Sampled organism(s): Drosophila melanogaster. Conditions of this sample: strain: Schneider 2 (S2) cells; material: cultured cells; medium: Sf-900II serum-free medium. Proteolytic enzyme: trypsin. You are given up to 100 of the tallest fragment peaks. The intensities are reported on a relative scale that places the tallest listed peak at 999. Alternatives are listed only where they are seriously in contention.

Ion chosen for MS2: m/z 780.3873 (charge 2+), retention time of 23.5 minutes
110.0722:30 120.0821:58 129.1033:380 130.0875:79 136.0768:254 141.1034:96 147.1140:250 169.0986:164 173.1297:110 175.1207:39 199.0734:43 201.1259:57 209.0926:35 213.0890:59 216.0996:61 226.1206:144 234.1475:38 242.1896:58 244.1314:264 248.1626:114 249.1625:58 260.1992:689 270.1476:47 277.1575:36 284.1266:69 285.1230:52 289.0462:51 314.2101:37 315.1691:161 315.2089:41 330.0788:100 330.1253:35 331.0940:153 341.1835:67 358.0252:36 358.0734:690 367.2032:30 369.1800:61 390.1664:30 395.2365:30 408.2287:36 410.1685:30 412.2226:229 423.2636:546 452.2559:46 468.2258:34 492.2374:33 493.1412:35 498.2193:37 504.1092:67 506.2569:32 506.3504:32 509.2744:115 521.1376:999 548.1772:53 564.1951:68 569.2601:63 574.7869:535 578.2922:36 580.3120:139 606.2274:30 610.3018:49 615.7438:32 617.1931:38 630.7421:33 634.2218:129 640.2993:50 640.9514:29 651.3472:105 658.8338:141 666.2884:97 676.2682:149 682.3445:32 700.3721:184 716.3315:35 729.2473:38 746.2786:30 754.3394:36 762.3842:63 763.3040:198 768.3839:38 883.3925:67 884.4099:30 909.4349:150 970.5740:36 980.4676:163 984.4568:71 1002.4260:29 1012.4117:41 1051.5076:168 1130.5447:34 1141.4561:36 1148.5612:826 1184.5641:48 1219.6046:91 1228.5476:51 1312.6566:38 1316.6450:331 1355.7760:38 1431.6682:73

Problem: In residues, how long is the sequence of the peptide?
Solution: The peptide has 16 residues.

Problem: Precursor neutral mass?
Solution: Mass (neutral) 1558.760 Da, computed as (m/z − 1.00728) × 2.

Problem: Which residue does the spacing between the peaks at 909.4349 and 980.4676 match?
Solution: Between the peaks lies a gap of 71.0327, matching alanine (A), for which the residue mass is 71.0371.

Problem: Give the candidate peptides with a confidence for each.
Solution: KDPAPAAEEAAGGFTK [confident, 99%]

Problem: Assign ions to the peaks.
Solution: y1 147.11, y2 248.16, y3 395.24, y4 452.26, y12 1148.56, y12(2+) 574.79, y13 1219.60, y13(2+) 610.30, y14 1316.65, y14(2+) 658.83, y15 1431.67, y15(2+) 716.33, b2 244.13, b3 341.18, b4 412.22, b5 509.27, b6 580.31, b7 651.35, b9 909.43, b10 980.47, b11 1051.51, y1-18 129.10, y1-17 130.09, y12-18 1130.54, b2-18 226.12, b5-17 492.24, b8-18 762.38, int DPA 284.13, int PAAE 369.18, int PAPAA 408.23, int PAAEE 498.22, int PAAEEA 569.26, imm F 120.08

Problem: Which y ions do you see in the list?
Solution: y1, y2, y3, y4, y12, y13, y14 and y15.

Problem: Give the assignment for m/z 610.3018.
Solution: At m/z 610.3018: y13(2+), corresponding to the last 13 residues (APAAEEAAGGFTK), charge 2+.

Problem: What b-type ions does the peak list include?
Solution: b2, b3, b4, b5, b6, b7, b9, b10 and b11.

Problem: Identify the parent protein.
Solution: La protein homolog (La, P40796), residues 34 to 49.